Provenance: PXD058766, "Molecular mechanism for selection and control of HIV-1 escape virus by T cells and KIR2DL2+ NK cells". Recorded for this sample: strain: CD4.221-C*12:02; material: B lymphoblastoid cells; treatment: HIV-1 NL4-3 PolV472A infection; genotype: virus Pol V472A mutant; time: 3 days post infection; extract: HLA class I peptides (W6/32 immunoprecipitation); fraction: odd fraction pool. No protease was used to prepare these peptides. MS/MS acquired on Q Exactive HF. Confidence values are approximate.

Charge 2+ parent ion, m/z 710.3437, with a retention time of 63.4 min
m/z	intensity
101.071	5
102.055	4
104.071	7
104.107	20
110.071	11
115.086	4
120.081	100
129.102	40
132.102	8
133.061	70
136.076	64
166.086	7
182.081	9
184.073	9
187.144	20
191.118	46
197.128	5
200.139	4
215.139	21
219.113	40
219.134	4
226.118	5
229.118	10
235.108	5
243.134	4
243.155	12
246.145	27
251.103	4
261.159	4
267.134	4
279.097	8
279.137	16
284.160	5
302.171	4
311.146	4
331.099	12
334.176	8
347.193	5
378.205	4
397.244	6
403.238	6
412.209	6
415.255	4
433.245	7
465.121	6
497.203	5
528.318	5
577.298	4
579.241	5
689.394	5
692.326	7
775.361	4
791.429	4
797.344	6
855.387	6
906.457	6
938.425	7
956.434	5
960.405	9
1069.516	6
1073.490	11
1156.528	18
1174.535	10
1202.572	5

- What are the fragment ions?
  120.081 immonium F, 133.061 y1, 136.076 immonium Y, 187.144 int(LT-CO), 191.118 a2, 197.128 int(LT-H2O), 215.139 int(LT), 219.113 b2, 229.118 y2-NH3, 235.108 int(AY), 246.145 y2, 251.103 int(YD-CO), 279.097 int(YD), 347.193 y3, 378.205 int(YLT), 497.203 b4, 797.344 b7, 906.457 y8-NH3, 960.405 b8, 1073.490 b9, 1156.528 b10-H2O, 1174.535 b10

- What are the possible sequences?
    FAYDGKDYLTLN: firm

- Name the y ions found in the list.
  y1, y2 and y3.

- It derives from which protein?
  HLA class I histocompatibility antigen, alpha chain E (HLA-E, P13747, Homo sapiens), residues 137 to 148.

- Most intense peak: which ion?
  Peak m/z 120.081 -> immonium F: the immonium ion of phenylalanine.